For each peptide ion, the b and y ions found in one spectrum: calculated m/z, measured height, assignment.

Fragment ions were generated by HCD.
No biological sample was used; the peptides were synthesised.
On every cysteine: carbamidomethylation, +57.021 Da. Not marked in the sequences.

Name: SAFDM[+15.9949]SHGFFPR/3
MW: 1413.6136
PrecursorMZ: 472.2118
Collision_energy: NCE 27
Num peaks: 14
159.08 260 b2
175.12 20 y1
272.17 70 y2
380.70 60 y6 2+
419.24 60 y3
424.21 40 y7 2+
497.73 170 y8 2+
555.25 480 y9 2+
566.31 30 y4
623.33 190 y5
628.78 999 y10 2+
664.30 100 y11 2+
760.39 70 y6
847.42 50 y7

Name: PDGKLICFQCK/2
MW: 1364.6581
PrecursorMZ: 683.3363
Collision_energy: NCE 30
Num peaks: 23
147.11 220 y1
213.09 310 b2
270.11 220 b3
307.14 460 y2
398.20 450 b4
435.20 120 y3
511.29 460 b5
530.27 20 b9 2+
548.79 70 y8 2+
577.30 909 y9 2+
582.27 270 y4
610.28 30 b10 2+
624.37 320 b6
634.81 380 y10 2+
742.30 999 y5
784.40 130 b7
855.39 969 y6
931.47 70 b8
968.47 979 y7
1059.53 170 b9
1096.56 80 y8
1153.59 270 y9
1268.61 130 y10

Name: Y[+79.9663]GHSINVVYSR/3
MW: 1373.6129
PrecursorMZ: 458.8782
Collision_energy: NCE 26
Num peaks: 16
175.12 70 y1
213.11 30 y3 2+
262.15 80 y2
262.64 40 y4 2+
376.64 110 b6 2+
425.21 999 y3
426.18 50 b7 2+
438.12 20 b3
524.28 509 y4
525.15 20 b4
557.24 20 b9 2+
623.35 90 y5
638.23 70 b5
752.28 490 b6
851.34 420 b7
950.41 20 b8

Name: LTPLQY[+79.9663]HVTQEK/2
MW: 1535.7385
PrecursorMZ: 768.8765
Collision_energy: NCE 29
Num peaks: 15
147.11 20 y1
215.14 30 b2
276.16 20 y2
404.21 10 y3
505.26 40 y4
556.74 30 y8 2+
604.33 10 y5
613.28 30 y9 2+
661.81 999 y10 2+
712.33 70 y11 2+
741.39 30 y6
984.42 50 y7
1112.48 40 y8
1225.56 20 y9
1322.61 80 y10

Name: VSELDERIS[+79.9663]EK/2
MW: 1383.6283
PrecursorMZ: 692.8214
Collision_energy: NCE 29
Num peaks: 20
147.11 729 y1
187.11 999 b2
276.16 380 y2
316.15 799 b3
429.23 280 b4
443.15 380 y3
535.25 150 y8 2+
544.26 460 b5
556.24 140 y4
599.77 250 y9 2+
643.29 869 y10 2+
673.30 100 b6
712.34 280 y5
829.41 490 b7
841.38 529 y6
942.49 559 b8
956.41 579 y7
1069.49 300 y8
1198.54 270 y9
1285.57 220 y10

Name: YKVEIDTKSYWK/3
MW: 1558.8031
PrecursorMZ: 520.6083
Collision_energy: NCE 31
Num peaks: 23
147.11 170 y1
292.17 100 b2
333.19 40 y2
356.19 20 y5 2+
391.23 40 b3
406.72 290 y6 2+
464.23 20 y7 2+
496.26 30 y3
520.28 999 b4
520.77 160 y8 2+
532.78 40 b9 2+
583.29 150 y4
585.30 100 y9 2+
633.36 20 b5
634.83 300 y10 2+
698.88 110 y11 2+
707.36 20 b11 2+
711.38 30 y5
748.39 70 b6
812.43 40 y6
927.46 70 y7
1040.54 50 y8
1169.58 20 y9

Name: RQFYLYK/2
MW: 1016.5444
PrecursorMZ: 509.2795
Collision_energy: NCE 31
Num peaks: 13
147.11 470 y1
285.17 20 b2
298.15 50 b4 2+
310.18 420 y2
354.70 10 b5 2+
423.26 50 y3
432.24 170 b3
586.32 20 y4
595.30 440 b4
708.38 999 b5
733.39 20 y5
861.45 10 y6
871.45 420 b6

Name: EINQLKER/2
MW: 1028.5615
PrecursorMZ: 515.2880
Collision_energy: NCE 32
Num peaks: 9
175.12 569 y1
243.13 140 b2
304.16 300 y2
394.22 549 y6 2+
432.26 430 y3
450.77 180 y7 2+
545.34 709 y4
673.40 480 y5
787.44 999 y6

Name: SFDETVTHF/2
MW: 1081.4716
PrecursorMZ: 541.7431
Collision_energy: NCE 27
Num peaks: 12
166.09 70 y1
235.11 290 b2
303.15 130 y2
350.13 140 b3
404.19 140 y3
479.18 20 b4
498.23 40 y8 2+
503.26 90 y4
604.31 210 y5
733.35 190 y6
848.38 999 y7
995.45 20 y8

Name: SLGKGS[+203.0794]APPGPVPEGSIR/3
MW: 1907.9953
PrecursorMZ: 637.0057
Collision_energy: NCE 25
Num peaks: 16
175.12 20 y1
201.12 20 b2
329.68 110 y6 2+
386.24 20 b4
427.74 30 y8 2+
432.26 30 y4
504.78 20 y10 2+
553.30 370 y11 2+
658.35 350 y6
804.41 20 b7
854.47 999 y8
854.95 20 y16 2+
911.49 60 y9
1008.55 90 y10
1105.60 300 y11
1176.64 20 y12

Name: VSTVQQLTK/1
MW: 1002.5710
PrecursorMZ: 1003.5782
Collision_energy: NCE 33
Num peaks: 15
147.11 119 y1
187.11 85 b2
248.16 491 y2
288.16 508 b3
361.24 559 y3
387.22 593 b4
489.30 847 y4
515.28 525 b5
617.36 999 y5
643.34 813 b6
716.43 372 y6
756.43 576 b7
817.48 237 y7
857.47 186 b8
904.51 339 y8

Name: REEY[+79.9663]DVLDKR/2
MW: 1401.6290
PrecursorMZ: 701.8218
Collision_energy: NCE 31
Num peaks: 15
175.12 190 y1
286.15 50 b2
303.21 999 y2
415.19 20 b3
418.24 20 y3
531.32 50 y4
630.39 90 y5
658.22 10 b4
773.25 120 b5
872.32 20 b6
985.40 20 b7
988.45 10 y7
1100.43 909 b8
1117.49 20 y8
1228.52 90 b9